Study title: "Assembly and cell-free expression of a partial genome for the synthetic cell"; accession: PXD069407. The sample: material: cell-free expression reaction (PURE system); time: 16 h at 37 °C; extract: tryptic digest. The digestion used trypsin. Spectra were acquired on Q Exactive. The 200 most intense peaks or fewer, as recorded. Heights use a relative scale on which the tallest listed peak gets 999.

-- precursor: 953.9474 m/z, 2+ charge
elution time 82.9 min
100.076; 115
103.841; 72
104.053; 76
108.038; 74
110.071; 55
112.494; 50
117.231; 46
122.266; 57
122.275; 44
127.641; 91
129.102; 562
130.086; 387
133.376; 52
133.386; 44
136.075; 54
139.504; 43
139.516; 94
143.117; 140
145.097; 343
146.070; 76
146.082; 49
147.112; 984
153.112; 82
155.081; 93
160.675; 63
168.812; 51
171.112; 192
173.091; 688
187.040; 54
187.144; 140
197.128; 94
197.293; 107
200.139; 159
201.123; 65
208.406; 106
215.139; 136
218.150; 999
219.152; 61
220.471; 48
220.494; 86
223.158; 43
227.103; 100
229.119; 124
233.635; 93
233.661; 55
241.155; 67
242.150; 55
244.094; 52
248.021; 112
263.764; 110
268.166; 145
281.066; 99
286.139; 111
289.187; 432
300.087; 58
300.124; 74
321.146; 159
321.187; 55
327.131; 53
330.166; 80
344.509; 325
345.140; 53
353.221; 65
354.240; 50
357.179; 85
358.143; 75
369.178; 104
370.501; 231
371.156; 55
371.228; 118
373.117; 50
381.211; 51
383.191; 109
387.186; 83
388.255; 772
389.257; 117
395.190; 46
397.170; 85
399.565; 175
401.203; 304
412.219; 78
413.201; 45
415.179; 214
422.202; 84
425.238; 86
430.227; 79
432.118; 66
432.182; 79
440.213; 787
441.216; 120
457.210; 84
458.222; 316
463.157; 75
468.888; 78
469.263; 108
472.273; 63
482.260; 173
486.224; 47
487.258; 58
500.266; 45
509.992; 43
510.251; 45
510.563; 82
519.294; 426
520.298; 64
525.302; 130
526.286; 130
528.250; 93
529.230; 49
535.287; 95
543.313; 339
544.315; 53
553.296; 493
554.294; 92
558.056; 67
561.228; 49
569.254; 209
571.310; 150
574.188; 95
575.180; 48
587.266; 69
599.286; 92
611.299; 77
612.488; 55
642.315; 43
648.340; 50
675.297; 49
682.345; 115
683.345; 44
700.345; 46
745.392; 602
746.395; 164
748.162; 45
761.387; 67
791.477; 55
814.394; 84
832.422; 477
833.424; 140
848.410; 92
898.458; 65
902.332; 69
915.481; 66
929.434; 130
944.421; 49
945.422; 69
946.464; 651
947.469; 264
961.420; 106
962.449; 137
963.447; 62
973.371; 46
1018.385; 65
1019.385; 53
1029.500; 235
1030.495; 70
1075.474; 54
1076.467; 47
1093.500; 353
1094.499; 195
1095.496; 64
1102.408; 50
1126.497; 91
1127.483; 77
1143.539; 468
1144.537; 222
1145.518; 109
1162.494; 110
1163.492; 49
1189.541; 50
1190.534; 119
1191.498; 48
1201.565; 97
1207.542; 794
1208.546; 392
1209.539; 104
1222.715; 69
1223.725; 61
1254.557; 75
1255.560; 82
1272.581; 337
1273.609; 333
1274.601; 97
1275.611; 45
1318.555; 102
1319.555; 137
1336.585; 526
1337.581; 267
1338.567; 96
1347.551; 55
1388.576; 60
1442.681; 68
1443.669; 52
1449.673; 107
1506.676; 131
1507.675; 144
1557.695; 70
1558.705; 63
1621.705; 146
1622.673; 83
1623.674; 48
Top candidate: ATIDGLENM[Oxidation]NSPEMVAAK
Certainty: 99%
Chemical formula: C78H131N21O30S2; Share of listed intensity explained: 68%; Backbone bonds with an ion: 16 of 17; Precursor neutral mass: 1905.880 Da; Residues the ladder does not order: A1-T2
Ion assignments: y1 (147.112); y2 (218.150); y3 (289.187); y4 (388.255); y5 (519.294); y6 (648.340); y7 (745.392); y8 (832.422); y9 (946.464); y10 (1093.500); y11 (1207.542); y12 (1336.585); y13 (1449.673); y14 (1506.676); y15 (1621.705); b2 (173.091); b4 (401.203); b5 (458.222); b6 (571.310); b7 (700.345); b8 (814.394); b9 (961.420); b10 (1075.474); b11 (1162.494); y1-H2O (129.102); y1-NH3 (130.086); y2-H2O (200.139); y2-NH3 (201.123); y4-NH3 (371.228); y9-NH3 (929.434); y10-CH4SO (1029.500); y11-CH4SO (1143.539); y11-H2O (1189.541); y12-CH4SO (1272.581); y12-NH3 (1319.555); b2-H2O (155.081); b3-H2O (268.166); b4-H2O (383.191); b5-H2O (440.213); b6-H2O (553.296); b7-H2O (682.345); a2 (145.097); a5 (430.227); a6 (543.313); parent-NH3(2+) (945.422); int GL-CO (143.117); int GL (171.112); int TI-CO (187.144); int TI-H2O (197.128); int TI (215.139); int PE (227.103); int ID (229.119); int VAA (242.150); int EN (244.094); int IDG (286.139); int TID (330.166); int LEN (357.179); int PEM (358.143); int TIDG (387.186); int DGLE (415.179); int PEMV (457.210); int NM[Oxidation]NS (463.157); int PEMVA (528.250); int PEMVAA (599.286); M immonium (104.053); y2 M+1 (219.152); y4 M+1 (389.257); b5-H2O M+1 (441.216); y5 M+1 (520.298); a6 M+1 (544.315); b6-H2O M+1 (554.294); b7-H2O M+1 (683.345); y7 M+1 (746.395); y8 M+1 (833.424); y9 M+1 (947.469); y10-CH4SO M+1 (1030.495); y10 M+1 (1094.499); y10 M+2 (1095.496); y11-CH4SO M+1 (1144.537); b11 M+1 (1163.492); y11 M+1 (1208.546); y11 M+2 (1209.539); y12 M+1 (1337.581); y14 M+1 (1507.675)